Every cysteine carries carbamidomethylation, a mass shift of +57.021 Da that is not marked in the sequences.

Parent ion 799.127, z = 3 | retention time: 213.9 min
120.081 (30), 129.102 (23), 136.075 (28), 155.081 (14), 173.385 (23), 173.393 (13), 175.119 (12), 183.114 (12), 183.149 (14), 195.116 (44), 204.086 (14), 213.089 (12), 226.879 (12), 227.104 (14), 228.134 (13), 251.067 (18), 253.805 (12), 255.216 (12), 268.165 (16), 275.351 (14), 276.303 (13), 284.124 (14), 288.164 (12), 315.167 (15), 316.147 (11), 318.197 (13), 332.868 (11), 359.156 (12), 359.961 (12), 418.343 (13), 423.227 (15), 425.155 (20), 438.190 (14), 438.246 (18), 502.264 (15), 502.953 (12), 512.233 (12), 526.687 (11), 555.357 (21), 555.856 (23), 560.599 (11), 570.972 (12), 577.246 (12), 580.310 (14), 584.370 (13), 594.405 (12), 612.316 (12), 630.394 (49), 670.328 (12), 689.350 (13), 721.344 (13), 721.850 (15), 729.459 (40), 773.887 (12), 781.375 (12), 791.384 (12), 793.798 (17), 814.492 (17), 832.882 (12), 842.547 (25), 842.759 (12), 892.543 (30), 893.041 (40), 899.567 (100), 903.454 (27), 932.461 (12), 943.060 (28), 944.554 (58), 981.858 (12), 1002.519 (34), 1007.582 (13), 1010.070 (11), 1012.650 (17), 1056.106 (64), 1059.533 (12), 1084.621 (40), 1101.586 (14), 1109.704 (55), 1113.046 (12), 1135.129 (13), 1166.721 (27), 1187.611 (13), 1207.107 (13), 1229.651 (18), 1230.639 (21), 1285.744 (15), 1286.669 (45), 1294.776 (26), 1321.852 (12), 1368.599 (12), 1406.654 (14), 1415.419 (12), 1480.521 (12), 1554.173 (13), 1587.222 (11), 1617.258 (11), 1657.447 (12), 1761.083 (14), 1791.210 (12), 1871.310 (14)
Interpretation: no peptide assigned
Neutral mass: 2394.359 Da

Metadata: The peptides come from proteins digested with trypsin. Fragmentation: HCD; instrument: Orbitrap Fusion.